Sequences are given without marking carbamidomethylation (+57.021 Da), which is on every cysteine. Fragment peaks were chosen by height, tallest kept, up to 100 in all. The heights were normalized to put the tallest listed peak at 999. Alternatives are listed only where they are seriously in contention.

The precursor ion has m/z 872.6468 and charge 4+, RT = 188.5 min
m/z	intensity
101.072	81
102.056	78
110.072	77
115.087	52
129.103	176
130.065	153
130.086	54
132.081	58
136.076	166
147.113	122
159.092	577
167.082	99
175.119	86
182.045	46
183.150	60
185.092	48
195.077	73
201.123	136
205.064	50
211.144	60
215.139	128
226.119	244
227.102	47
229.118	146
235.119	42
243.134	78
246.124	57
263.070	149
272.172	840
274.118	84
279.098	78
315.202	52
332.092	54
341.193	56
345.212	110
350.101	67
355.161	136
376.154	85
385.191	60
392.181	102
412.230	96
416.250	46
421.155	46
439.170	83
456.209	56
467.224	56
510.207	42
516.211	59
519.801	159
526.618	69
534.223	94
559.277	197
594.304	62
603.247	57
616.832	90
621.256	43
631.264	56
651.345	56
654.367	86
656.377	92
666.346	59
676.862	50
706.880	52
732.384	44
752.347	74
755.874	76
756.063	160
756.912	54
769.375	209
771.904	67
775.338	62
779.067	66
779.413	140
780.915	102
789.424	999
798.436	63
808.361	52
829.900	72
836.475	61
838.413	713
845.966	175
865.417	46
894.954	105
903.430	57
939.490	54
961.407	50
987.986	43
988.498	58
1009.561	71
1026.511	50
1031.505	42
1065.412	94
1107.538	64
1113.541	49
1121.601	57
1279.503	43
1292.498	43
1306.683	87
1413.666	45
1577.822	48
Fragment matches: 101.072 -> imm. Q; 102.056 -> imm. E; 159.092 -> imm. W; 175.119 -> y1; 183.150 -> internal IP-CO; 201.123 -> a2; 205.064 -> internal M[+15.9949]G; 211.144 -> internal IP; 215.139 -> internal TL; 226.119 -> internal PQ; 229.118 -> b2; 246.124 -> internal SW-CO; 263.070 -> internal DM[+15.9949]; 272.172 -> y2; 274.118 -> internal SW; 332.092 -> internal DM[+15.9949]S-H2O; 341.193 -> y3-H3PO4; 350.101 -> internal DM[+15.9949]S; 355.161 -> internal PQE; 376.154 -> b3; 412.230 -> y4-H3PO4; 421.155 -> internal M[+15.9949]SW; 439.170 -> y3; 456.209 -> internal PQET; 510.207 -> y4; 516.211 -> b5-H2O; 534.223 -> b5; 559.277 -> y14^3; 603.247 -> b6-H2O; 621.256 -> b6; 654.367 -> y6-H3PO4; 676.862 -> y12-H3PO4^2; 752.347 -> y6; 789.424 -> y14-H3PO4^2; 829.900 -> y14-NH3^2; 838.413 -> y14^2; 845.966 -> y15-H3PO4^2; 894.954 -> y15^2; 987.986 -> y16^2; 1009.561 -> y9-H3PO4; 1031.505 -> y17^2; 1065.412 -> b10; 1107.538 -> y9; 1279.503 -> b12
Call: VEM[+15.9949]GTSSQNDVDM[+15.9949]SWIPQETLNQINKAS[+79.9663]PR (99%)
Modifications: oxidation on M3, oxidation on M13 and phosphorylation on S28; Chemical formula: C141H228N41O56PS2; Monoisotopic mass: 3486.5433 Da; Precursor mass error: +4.2 ppm; Intensity explained: 61%; Backbone bonds with an ion: 16 of 29; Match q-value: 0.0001; Neutral mass: 3486.558 Da; Residues the ladder does not order: V1-E2, G4-T5, S7-D10, V11-D12, P17-L21, N22-I24, N25-K26

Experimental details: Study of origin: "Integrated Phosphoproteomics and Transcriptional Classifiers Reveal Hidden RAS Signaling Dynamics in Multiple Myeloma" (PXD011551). The specimen is from Homo sapiens. Experimental condition: health: multiple myeloma; strain: AMO-1; extract: phosphopeptide enrichment (Fe3+-IMAC). Digestion enzyme: trypsin. How were the spectra acquired? On Q Exactive Plus, using HCD.